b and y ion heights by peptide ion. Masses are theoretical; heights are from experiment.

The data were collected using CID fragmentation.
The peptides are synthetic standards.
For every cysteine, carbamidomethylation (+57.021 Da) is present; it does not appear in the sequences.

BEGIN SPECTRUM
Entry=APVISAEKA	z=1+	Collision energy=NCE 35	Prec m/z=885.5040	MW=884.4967
mz | abundance | annotation
:-: | :-: | :-:
268.166 | 2 | b3
347.193 | 1 | y3
381.250 | 12 | b4
418.230 | 4 | y4
468.282 | 14 | b5
505.262 | 25 | y5
539.319 | 23 | b6
618.346 | 31 | y6
668.361 | 100 | b7
717.414 | 2 | y7
796.456 | 72 | b8
814.467 | 16 | y8
END SPECTRUM

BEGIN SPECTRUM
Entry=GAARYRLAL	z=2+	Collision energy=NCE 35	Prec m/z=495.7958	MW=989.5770
mz | abundance | annotation
:-: | :-: | :-:
203.139 | 22 | y2
338.188 | 78 | b6^2+
356.204 | 22 | b4
394.730 | 33 | b7^2+
430.248 | 100 | b8^2+
467.285 | 22 | y8^2+
472.324 | 44 | y4
635.388 | 89 | y5
END SPECTRUM

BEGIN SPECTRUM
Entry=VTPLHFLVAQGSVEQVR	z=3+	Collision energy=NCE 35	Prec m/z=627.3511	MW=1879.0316
mz | abundance | annotation
:-: | :-: | :-:
201.123 | 5 | b2
274.187 | 7 | y2
359.198 | 2 | y6^2+
387.709 | 3 | y7^2+
402.246 | 12 | y3
404.739 | 2 | b7^2+
411.260 | 1 | b4
451.738 | 14 | y8^2+
454.274 | 15 | b8^2+
487.257 | 23 | y9^2+
489.792 | 9 | b9^2+
531.289 | 56 | y4
536.791 | 13 | y10^2+
548.319 | 2 | b5
553.821 | 54 | b10^2+
582.332 | 20 | b11^2+
593.333 | 6 | y11^2+
666.867 | 38 | y12^2+
675.382 | 29 | b13^2+
695.388 | 2 | b6
717.389 | 18 | y6
735.397 | 2 | y13^2+
739.904 | 7 | b14^2+
774.410 | 51 | y7
803.933 | 7 | b15^2+
808.472 | 9 | b7
840.465 | 100 | y15^2+
853.467 | 16 | b16^2+
890.989 | 4 | y16^2+
902.469 | 13 | y8
907.540 | 25 | b8
973.506 | 5 | y9
978.577 | 11 | b9
1072.575 | 4 | y10
1106.636 | 6 | b10
1163.657 | 2 | b11
END SPECTRUM

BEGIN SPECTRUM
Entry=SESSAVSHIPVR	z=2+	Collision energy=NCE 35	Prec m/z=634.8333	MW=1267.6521
mz | abundance | annotation
:-: | :-: | :-:
217.082 | 6 | b2
274.187 | 1 | y2
304.114 | 4 | b3
354.711 | 8 | y6^2+
371.240 | 99 | y3
391.146 | 4 | b4
404.245 | 5 | y7^2+
439.764 | 8 | y8^2+
449.717 | 2 | b9^2+
462.183 | 9 | b5
483.280 | 13 | y9^2+
484.324 | 41 | y4
498.243 | 5 | b10^2+
526.796 | 80 | y10^2+
561.251 | 10 | b6
591.317 | 8 | y11^2+
621.383 | 34 | y5
648.284 | 2 | b7
708.415 | 100 | y6
785.342 | 24 | b8
807.484 | 50 | y7
878.521 | 19 | y8
898.427 | 88 | b9
965.553 | 11 | y9
995.479 | 2 | b10
1052.585 | 17 | y10
1094.548 | 10 | b11
END SPECTRUM

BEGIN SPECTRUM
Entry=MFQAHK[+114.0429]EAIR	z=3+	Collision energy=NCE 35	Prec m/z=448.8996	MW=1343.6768
mz | abundance | annotation
:-: | :-: | :-:
175.119 | 3 | y1
279.116 | 10 | b2
288.203 | 2 | y2
308.139 | 1 | b5^2+
359.240 | 4 | y3
365.714 | 4 | y5^2+
407.175 | 5 | b3
429.208 | 24 | b6^2+
434.243 | 19 | y6^2+
469.762 | 23 | y7^2+
478.212 | 2 | b4
488.283 | 3 | y4
493.729 | 4 | b7^2+
529.248 | 2 | b8^2+
533.791 | 46 | y8^2+
607.325 | 100 | y9^2+
615.271 | 20 | b5
730.421 | 2 | y5
END SPECTRUM

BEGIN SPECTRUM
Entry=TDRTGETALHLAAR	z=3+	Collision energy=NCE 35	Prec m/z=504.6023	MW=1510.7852
mz | abundance | annotation
:-: | :-: | :-:
175.119 | 8 | y1
187.095 | 1 | b3^2+
215.642 | 8 | y4^2+
246.156 | 4 | y2
284.172 | 57 | y5^2+
317.193 | 41 | y3
330.651 | 2 | b6^2+
340.714 | 18 | y6^2+
373.183 | 4 | b3
376.232 | 6 | y7^2+
381.175 | 4 | b7^2+
416.693 | 11 | b8^2+
426.756 | 34 | y8^2+
430.277 | 100 | y4
473.235 | 7 | b9^2+
474.231 | 2 | b4
491.277 | 3 | y9^2+
519.788 | 8 | y10^2+
531.252 | 2 | b5
541.765 | 41 | b10^2+
567.336 | 80 | y5
570.312 | 8 | y11^2+
598.307 | 29 | b11^2+
633.826 | 10 | b12^2+
648.363 | 4 | y12^2+
660.295 | 23 | b6
669.344 | 14 | b13^2+
680.420 | 17 | y6
705.876 | 3 | y13^2+
751.457 | 4 | y7
761.342 | 6 | b7
832.380 | 33 | b8
945.464 | 47 | b9
END SPECTRUM

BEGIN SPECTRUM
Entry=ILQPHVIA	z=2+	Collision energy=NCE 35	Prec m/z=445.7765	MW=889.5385
mz | abundance | annotation
:-: | :-: | :-:
203.139 | 5 | y2
227.175 | 53 | b2
332.692 | 11 | y6^2+
344.711 | 12 | b6^2+
355.234 | 33 | b3
389.235 | 5 | y7^2+
401.253 | 74 | b7^2+
439.266 | 4 | y4
536.319 | 73 | y5
589.346 | 3 | b5
664.378 | 100 | y6
688.414 | 20 | b6
777.462 | 9 | y7
801.498 | 5 | b7
END SPECTRUM